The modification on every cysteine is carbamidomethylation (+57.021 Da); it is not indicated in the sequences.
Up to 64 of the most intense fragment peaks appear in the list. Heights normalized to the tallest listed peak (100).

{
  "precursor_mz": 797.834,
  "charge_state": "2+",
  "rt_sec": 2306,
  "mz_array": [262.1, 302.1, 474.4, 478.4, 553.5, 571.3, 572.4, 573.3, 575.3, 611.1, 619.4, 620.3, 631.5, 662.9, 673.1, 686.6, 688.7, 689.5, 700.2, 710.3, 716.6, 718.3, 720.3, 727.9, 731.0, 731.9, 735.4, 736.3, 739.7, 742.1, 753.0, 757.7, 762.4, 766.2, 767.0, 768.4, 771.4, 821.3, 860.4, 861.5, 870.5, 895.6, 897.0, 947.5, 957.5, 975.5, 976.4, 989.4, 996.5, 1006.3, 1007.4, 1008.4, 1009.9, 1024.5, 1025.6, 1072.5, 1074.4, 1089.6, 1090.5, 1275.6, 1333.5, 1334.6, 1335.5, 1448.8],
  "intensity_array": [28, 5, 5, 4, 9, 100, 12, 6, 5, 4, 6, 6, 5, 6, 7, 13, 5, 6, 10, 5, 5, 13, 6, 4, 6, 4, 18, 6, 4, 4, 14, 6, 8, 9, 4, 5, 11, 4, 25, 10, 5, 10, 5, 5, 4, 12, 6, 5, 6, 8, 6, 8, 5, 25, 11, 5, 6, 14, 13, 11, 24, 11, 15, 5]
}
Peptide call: [Formyl]-KYWNDCEPPDSR, probability 0.75; or K[Formyl]YWNDCEPPDSR, probability 0.10
Neutral mass: 1593.653 Da
Assigned peaks (best match): 262.1 is y2; 302.1 is b2-H2O; 474.4 is y4; 478.4 is a3; 571.3 is y5; 572.4 is y5 isotope; 620.3 is b4; 700.2 is y6; 718.3 is b5-NH3; 735.4 is b5; 736.3 is b5 isotope; 860.4 is y7; 861.5 is y7 isotope; 895.6 is b6; 957.5 is y8-H2O; 975.5 is y8; 976.4 is y8 isotope; 996.5 is a7; 1006.3 is b7-H2O; 1024.5 is b7; 1025.6 is b7 isotope; 1072.5 is y9-NH3; 1089.6 is y9; 1275.6 is y10; 1333.5 is b10; 1334.6 is b10 isotope

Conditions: Organism of origin: Homo sapiens. Enzymatic digestion was performed using trypsin. Setup: LTQ Orbitrap Elite, CID. Fragment masses are of low resolution, good to about 0.5 m/z.